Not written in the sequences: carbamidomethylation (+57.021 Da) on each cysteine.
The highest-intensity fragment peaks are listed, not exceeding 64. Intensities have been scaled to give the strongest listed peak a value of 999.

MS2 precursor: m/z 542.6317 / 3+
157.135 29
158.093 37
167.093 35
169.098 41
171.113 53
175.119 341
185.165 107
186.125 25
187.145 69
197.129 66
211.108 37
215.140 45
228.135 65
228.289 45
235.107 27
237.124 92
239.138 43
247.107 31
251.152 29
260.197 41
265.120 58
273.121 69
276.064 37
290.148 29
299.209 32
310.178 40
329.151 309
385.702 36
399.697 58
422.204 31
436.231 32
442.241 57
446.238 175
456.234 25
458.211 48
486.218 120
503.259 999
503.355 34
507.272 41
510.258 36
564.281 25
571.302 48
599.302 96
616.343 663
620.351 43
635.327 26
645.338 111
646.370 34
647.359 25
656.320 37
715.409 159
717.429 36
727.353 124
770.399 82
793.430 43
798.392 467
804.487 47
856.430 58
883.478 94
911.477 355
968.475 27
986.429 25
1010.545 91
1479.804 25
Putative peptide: YQGHIGAALVLGGVDR
Certainty: 99%
Modified residues: none
Calculated mass: 1624.8685 Da
Precursor mass error: +2.9 ppm
Share of listed intensity explained: 68%
Cleavages seen: 11 of 15
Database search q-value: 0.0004
Protein: Proteasome subunit beta (733124, Q1HPQ9)
Position in protein: 129-144
Peak identities:
y(1): 175.119
y(2): 290.148
y(4): 446.238
y(5): 503.259
y(6): 616.343
y(7): 715.409
b(4): 486.218
b(5): 599.302
b(6): 656.320
b(7): 727.353
b(8): 798.392
b(8)^2: 399.697
b(9): 911.477
b(9)^2: 456.234
b(10): 1010.545
y(1)-NH3: 158.093
y(2)-NH3: 273.121
a(5): 571.302
a(8): 770.399
a(9): 883.478
IG internal: 171.113
LGG internal: 228.135
HI internal: 251.152
QGHI internal: 436.231

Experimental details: The specimen is from Bombyx mori. The proteins underwent trypsin digestion. The fragmentation method was HCD, and the measurements were made on Orbitrap Exploris 480.